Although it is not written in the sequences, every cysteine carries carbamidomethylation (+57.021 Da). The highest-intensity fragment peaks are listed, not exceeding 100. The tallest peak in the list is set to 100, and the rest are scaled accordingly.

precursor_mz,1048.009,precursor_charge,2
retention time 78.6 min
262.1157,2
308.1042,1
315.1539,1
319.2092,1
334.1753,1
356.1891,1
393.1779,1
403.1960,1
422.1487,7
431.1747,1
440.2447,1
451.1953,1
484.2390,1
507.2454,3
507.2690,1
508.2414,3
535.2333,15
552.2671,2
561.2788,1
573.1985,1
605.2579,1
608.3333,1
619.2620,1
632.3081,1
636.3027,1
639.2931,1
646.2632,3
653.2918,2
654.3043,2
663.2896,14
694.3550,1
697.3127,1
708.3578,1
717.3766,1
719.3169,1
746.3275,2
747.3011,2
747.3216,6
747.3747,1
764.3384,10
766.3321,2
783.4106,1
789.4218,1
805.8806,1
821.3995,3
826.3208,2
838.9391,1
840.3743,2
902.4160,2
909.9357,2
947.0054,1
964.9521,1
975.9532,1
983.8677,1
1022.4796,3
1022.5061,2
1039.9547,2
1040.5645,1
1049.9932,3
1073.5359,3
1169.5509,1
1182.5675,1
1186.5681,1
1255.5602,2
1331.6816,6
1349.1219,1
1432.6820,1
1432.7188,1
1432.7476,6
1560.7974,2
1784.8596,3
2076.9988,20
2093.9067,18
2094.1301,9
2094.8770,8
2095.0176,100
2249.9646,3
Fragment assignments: 1022.48: y9, 561.28: y10^2 +V, 1331.68: y12 +PL, 1432.75: y13 +T, 1560.80: y14 +Q, 308.10: b2 +CF, 422.15: b3 +N, 535.23: b4 +I, 663.29: b5 +Q, 764.34: b6 +T, 1073.54: b9 +PLV, 552.27: y10-H2O^2, 708.36: y13-NH3^2, 646.26: b5-NH3, 746.33: b6-H2O, 747.32: b6-NH3, 2095.02: parent
Putative IDs:
- CFNIQTPLVEAESVQTMK	90%
Modified residues: only the fixed ones
Share of listed intensity explained: 56%
Bonds covered: 7 of 17
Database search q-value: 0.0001
Residues the ladder does not order: C1-F2, P7-L8, E10-K18

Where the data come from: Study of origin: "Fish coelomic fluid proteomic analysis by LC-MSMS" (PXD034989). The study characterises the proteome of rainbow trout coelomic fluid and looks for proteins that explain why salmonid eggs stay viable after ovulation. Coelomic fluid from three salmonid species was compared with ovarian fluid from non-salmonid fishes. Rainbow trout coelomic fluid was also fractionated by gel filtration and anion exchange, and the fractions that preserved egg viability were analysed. Digestion of the proteins employed trypsin. These spectra were measured on timsTOF Pro.